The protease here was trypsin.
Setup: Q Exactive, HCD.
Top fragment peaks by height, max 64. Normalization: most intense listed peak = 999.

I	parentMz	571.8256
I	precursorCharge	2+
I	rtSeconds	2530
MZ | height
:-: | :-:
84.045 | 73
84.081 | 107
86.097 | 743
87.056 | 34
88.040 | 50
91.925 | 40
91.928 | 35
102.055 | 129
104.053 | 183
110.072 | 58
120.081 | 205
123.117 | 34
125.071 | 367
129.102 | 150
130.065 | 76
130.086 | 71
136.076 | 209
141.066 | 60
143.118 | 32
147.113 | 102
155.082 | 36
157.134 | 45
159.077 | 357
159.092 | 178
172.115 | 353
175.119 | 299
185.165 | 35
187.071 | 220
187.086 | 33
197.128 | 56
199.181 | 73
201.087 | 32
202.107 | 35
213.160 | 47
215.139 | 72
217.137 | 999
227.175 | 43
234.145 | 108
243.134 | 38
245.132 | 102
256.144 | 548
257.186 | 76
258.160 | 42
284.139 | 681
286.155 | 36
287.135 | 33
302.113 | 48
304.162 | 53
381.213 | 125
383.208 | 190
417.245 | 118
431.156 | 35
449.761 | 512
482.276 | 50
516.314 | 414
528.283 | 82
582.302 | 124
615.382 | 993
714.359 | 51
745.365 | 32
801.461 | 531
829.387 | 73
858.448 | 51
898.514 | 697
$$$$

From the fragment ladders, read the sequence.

For the precursor at m/z 571.8256 in charge state 2+, the neutral mass is 1141.637 Da.

y-ion series, C-terminus onward, starting at 19.018 (water plus a proton):
y1 175.119: +156.101 = R
y2 304.162: +129.043 = E
y3 417.245: +113.083 = L/I
y4 516.314: +99.069 = V
y5 615.382: +99.068 = V
y6 801.461: +186.079 = W
y7 898.514: +97.053 = P
Intact peptide (MH+) less the final y ion: 244.13 = a gap (could be F + P, or L/I + M, in either order)

So far the sequence reads <gap 244.13>PWVVLER, with masses in place of the unread parts. Read L as L or I.

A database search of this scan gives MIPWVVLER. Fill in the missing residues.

MI weighs 244.125, for the gap of 244.13.
Peptide mass: 1141.632 Da (calculated).

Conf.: confident, 99%
Peak assignments:
imm. E-H2O	84.05
imm. L/I	86.10
imm. E	102.06
imm. M	104.05
imm. W	159.09
y1+	175.12
int. VL-CO	185.17
int. VL	213.16
int. LE-CO	215.14
a2+	217.14
int. LE	243.13
b2+	245.13
int. PW-CO	256.14
int. PW	284.14
y2-H2O+	286.16
y2-NH3+	287.14
y2+	304.16
int. PWV	383.21
y3+	417.25
y7++	449.76
int. PWVV	482.28
y4+	516.31
y5+	615.38
y6+	801.46
y7+	898.51